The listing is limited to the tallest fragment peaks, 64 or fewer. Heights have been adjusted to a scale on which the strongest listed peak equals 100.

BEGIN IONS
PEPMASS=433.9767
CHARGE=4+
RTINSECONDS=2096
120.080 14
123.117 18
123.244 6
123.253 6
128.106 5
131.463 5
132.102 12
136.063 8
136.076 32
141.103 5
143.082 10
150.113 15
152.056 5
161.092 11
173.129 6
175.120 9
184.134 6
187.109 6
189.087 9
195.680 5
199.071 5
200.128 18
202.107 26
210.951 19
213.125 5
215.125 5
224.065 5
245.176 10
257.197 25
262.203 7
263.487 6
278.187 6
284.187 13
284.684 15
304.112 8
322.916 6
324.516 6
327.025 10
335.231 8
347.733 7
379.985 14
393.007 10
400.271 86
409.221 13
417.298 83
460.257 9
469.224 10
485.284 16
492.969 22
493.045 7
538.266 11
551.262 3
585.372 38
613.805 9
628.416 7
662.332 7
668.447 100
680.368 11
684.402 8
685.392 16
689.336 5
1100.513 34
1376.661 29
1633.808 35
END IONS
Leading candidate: VTRYIYNREEYAR (prob. 99%)
PTMs: none | Share of listed intensity explained: 18% | Bonds covered: 7 of 12 | Protein match: HLA class II histocompatibility antigen, DQ beta 1 chain (HLA-DQB1, P01920) | Location: 59-71 | Measured neutral mass: 1731.878 Da | Order not shown by the fragments: T2-R3, Y4-I5, N7-E9, Y11-A12
Labelled peaks:
136.076	imm(Y)
173.129	a2
175.120	y1
409.221	y3
469.224	y7++
538.266	y4
1100.513	y8
1376.661	y10
1633.808	y12

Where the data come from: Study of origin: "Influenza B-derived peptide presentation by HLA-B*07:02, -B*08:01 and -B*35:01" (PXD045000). organism=Homo sapiens. Sample details: strain: C1R.B*35:01; material: B-lymphoblastoid cells; genotype: transfected with HLA-B*35:01; treatment: uninfected; extract: HLA class I peptides immunopurified with W6/32 antibody; fraction: pool 2. Which protease was used? None; the peptides were measured undigested. Run on Q Exactive.